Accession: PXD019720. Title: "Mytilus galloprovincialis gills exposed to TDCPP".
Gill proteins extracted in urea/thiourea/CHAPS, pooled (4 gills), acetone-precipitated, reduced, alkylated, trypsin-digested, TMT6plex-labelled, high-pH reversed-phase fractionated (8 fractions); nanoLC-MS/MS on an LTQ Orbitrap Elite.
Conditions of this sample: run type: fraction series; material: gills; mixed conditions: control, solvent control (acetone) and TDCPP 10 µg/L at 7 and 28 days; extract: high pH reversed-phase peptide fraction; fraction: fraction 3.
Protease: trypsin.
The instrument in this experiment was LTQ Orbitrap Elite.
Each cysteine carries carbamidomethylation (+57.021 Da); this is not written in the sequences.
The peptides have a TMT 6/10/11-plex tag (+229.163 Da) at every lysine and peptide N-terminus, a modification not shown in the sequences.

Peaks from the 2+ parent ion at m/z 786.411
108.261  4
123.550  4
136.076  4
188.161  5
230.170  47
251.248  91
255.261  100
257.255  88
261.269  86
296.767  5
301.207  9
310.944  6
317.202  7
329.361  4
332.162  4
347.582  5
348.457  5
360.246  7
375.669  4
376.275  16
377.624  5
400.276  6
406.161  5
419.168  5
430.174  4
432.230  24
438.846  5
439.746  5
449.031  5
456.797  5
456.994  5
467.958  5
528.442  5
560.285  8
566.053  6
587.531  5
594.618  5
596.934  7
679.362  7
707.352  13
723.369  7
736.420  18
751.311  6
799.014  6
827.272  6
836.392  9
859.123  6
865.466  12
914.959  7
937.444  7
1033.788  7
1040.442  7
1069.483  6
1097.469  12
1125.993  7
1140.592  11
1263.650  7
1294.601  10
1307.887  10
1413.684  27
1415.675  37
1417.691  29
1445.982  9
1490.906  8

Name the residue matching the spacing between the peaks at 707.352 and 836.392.
The interval measures 129.040 and matches glutamate (E), residue mass 129.043.

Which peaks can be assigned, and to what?
m/z 230.170: tag ion
m/z 317.202: b1
m/z 376.275: y1
m/z 432.230: b2
m/z 560.285: b3
m/z 679.362: a4
m/z 707.352: b4
m/z 736.420: y4
m/z 836.392: b5
m/z 865.466: y5
m/z 937.444: b6
m/z 1069.483: a7
m/z 1097.469: b7
m/z 1140.592: y7

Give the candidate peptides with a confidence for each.
SDQFETCVK
Estimated confidence: confident, 99%

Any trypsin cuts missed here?
No, none.

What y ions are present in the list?
y1, y4, y5 and y7.